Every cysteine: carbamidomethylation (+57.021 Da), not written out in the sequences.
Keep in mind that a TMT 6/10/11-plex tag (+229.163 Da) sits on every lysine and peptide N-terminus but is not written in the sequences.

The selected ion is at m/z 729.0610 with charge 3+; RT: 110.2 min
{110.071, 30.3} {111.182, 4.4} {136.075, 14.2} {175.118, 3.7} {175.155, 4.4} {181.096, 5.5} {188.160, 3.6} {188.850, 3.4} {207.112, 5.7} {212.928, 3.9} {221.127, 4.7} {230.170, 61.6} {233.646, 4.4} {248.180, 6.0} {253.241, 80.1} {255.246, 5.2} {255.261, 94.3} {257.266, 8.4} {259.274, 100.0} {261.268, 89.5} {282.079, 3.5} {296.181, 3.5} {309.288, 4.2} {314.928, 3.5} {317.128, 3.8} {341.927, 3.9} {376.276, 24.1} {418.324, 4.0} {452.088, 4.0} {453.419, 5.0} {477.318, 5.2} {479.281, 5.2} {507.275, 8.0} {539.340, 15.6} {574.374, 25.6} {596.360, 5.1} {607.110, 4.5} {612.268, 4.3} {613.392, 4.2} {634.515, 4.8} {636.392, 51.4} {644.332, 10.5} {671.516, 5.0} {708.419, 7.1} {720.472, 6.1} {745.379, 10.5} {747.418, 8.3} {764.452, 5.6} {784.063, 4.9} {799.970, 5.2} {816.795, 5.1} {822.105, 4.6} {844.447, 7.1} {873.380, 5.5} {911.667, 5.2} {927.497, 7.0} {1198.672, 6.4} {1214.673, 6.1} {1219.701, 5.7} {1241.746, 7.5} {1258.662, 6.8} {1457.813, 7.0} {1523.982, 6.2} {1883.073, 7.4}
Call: NYHTVTEIAYQPYK (prob. 99%)
Mods: only the fixed ones | Elemental formula: C96[13C]8H155N21[15N]2O28 | Error: -0.4 ppm | Intensity explained: 30% | Bond coverage: 9 of 13 | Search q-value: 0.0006 | Taxon: Mytilus galloprovincialis
Peak identities:
{110.071, 30.3}(imm H) {111.182, 4.4}(unassigned) {136.075, 14.2}(imm Y) {175.118, 3.7}(unassigned) {175.155, 4.4}(unassigned) {181.096, 5.5}(unassigned) {188.160, 3.6}(unassigned) {188.850, 3.4}(unassigned) {207.112, 5.7}(unassigned) {212.928, 3.9}(unassigned) {221.127, 4.7}(unassigned) {230.170, 61.6}(whole tag) {233.646, 4.4}(unassigned) {248.180, 6.0}(unassigned) {253.241, 80.1}(unassigned) {255.246, 5.2}(unassigned) {255.261, 94.3}(unassigned) {257.266, 8.4}(unassigned) {259.274, 100.0}(unassigned) {261.268, 89.5}(unassigned) {282.079, 3.5}(unassigned) {296.181, 3.5}(unassigned) {309.288, 4.2}(unassigned) {314.928, 3.5}(unassigned) {317.128, 3.8}(unassigned) {341.927, 3.9}(unassigned) {376.276, 24.1}(y1) {418.324, 4.0}(unassigned) {452.088, 4.0}(unassigned) {453.419, 5.0}(unassigned) {477.318, 5.2}(unassigned) {479.281, 5.2}(a2) {507.275, 8.0}(b2) {539.340, 15.6}(y2) {574.374, 25.6}(unassigned) {596.360, 5.1}(unassigned) {607.110, 4.5}(unassigned) {612.268, 4.3}(unassigned) {613.392, 4.2}(unassigned) {634.515, 4.8}(unassigned) {636.392, 51.4}(y3) {644.332, 10.5}(b3) {671.516, 5.0}(unassigned) {708.419, 7.1}(unassigned) {720.472, 6.1}(unassigned) {745.379, 10.5}(b4) {747.418, 8.3}(y4-NH3) {764.452, 5.6}(y4) {784.063, 4.9}(unassigned) {799.970, 5.2}(unassigned) {816.795, 5.1}(unassigned) {822.105, 4.6}(unassigned) {844.447, 7.1}(b5) {873.380, 5.5}(unassigned) {911.667, 5.2}(unassigned) {927.497, 7.0}(y5) {1198.672, 6.4}(unassigned) {1214.673, 6.1}(unassigned) {1219.701, 5.7}(unassigned) {1241.746, 7.5}(unassigned) {1258.662, 6.8}(b9) {1457.813, 7.0}(unassigned) {1523.982, 6.2}(unassigned) {1883.073, 7.4}(unassigned)

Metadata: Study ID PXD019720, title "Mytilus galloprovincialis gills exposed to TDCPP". The sample analysed here came from Mytilus galloprovincialis. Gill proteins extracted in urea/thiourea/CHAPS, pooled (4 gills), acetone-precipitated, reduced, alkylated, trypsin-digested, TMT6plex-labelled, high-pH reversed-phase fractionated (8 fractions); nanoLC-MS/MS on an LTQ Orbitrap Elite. Sample conditions: run type: fraction series; material: gills; mixed conditions: control, solvent control (acetone) and TDCPP 10 µg/L at 7 and 28 days; extract: high pH reversed-phase peptide fraction; fraction: fraction 7. Digestion was done with trypsin. MS used: LTQ Orbitrap Elite.